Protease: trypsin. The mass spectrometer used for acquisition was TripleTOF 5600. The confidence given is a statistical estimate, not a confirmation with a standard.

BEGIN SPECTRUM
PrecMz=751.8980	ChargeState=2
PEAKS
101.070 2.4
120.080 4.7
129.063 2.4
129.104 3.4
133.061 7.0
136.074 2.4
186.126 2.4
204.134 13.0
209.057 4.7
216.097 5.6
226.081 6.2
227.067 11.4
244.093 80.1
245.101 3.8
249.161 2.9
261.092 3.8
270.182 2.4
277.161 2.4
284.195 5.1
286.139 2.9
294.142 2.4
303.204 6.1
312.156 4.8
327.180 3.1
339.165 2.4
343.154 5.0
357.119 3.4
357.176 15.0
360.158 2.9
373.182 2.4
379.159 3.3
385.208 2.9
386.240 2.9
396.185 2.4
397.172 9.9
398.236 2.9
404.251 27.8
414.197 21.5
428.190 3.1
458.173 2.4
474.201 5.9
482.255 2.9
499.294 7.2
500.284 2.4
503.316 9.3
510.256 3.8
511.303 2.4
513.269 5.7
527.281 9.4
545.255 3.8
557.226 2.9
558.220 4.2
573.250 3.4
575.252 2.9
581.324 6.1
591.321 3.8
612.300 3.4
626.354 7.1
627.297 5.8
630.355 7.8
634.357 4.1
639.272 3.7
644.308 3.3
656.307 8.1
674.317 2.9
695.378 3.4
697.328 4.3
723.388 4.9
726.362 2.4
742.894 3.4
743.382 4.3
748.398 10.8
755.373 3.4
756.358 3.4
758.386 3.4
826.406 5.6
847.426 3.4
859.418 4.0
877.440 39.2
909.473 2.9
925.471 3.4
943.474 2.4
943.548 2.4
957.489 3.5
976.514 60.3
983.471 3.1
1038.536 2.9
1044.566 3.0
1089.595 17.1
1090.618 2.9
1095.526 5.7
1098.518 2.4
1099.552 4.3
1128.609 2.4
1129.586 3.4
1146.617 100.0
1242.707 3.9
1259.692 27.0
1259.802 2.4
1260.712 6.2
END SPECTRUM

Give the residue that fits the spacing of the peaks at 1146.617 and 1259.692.
The interval measures 113.075 and matches leucine or isoleucine (L/I), residue mass 113.084.

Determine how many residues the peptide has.
It has 14 residues.

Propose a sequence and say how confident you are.
DQIGLVENMVTVGK
Est. probability: 0.99

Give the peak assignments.
204.134 is y2, 303.204 is y3, 404.251 is y4, 503.316 is y5, 634.357 is y6, 748.398 is y7, 877.440 is y8, 976.514 is y9, 1089.595 is y10, 1146.617 is y11, 1259.692 is y12, 630.355 is y12^2, 244.093 is b2, 357.176 is b3, 414.197 is b4, 527.281 is b5, 626.354 is b6, 1099.552 is b10, 386.240 is y4-H2O, 1128.609 is y11-H2O, 1129.586 is y11-NH3, 226.081 is b2-H2O, 227.067 is b2-NH3, 339.165 is b3-H2O, 396.185 is b4-H2O, 397.172 is b4-NH3, 510.256 is b5-NH3, 216.097 is a2, 742.894 is prec-H2O^2, 743.382 is prec-NH3^2, 270.182 is GLV internal, 284.195 is IGL internal, 474.201 is VENM internal, 101.070 is imm(Q)

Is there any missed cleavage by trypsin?
Zero.